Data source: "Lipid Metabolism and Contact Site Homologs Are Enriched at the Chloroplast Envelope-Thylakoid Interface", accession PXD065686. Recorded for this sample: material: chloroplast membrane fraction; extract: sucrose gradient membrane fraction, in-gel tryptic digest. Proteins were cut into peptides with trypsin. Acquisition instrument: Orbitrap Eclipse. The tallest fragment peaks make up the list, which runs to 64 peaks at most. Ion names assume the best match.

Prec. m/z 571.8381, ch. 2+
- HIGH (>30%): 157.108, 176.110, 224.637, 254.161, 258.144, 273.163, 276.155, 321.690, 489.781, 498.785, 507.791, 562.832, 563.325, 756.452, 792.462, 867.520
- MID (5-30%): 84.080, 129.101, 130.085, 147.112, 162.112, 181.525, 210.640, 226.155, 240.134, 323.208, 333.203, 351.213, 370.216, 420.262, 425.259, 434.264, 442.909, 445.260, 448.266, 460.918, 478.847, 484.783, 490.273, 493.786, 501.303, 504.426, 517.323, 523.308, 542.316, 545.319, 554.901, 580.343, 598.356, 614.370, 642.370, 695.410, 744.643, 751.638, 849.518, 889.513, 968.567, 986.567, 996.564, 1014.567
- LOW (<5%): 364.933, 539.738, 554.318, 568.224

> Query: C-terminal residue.
Lysine (K)

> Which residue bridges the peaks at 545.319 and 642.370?
The gap comes to 97.051. The residue that fits is proline (P), residue mass 97.053.

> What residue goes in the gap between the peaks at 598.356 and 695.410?
The gap amounts to 97.054; the matching residue is proline (P) at residue mass 97.053.

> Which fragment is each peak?
84.080 (immonium K-NH3); 129.101 (y1-H2O+); 130.085 (y1-NH3+); 147.112 (y1+); 226.155 (internal PK); 254.161 (b2+); 258.144 (y2-H2O+); 273.163 (b5++); 276.155 (y2+); 321.690 (b6++); 323.208 (internal PPK); 333.203 (b3-H2O+); 351.213 (b3+); 370.216 (b7++); 420.262 (internal PPPK); 425.259 (b8-H2O++); 434.264 (b8++); 445.260 (y8++); 448.266 (b4+); 484.783 (y9-H2O++); 489.781 (b9-H2O++); 490.273 (b9-NH3++); 493.786 (y9++); 498.785 (b9++); 501.303 (y4+); 517.323 (a5+); 545.319 (b5+); 562.832 (p-H2O++); 563.325 (p-NH3++); 580.343 (y5-H2O+); 598.356 (y5+); 614.370 (internal PPPPPK); 642.370 (b6+); 695.410 (y6+); 792.462 (y7+); 867.520 (b8+); 889.513 (y8+); 968.567 (a9+); 986.567 (y9+); 996.564 (b9+)

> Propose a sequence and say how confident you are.
RPPPPPPKEK, probability 99%